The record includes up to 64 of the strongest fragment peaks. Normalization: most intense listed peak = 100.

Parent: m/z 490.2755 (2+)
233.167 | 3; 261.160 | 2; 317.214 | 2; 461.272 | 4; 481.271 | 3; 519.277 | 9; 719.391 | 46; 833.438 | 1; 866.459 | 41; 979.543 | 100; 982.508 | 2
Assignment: IFK(+72.02)SDGLK, fair, 75%
Neutral mass: 978.536 Da
Peak labels: 317.214 y3, 519.277 y5, 719.391 y6, 866.459 y7, 261.160 b2, 461.272 b3, 833.438 b7, 233.167 a2, 481.271 p-H2O^2, 979.543 p

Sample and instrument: Sample species: Mus musculus. Sample details: material: kidney. The digesting enzyme was trypsin. Recorded on timsTOF Pro. Note that fragments of known charge are reported as if singly charged.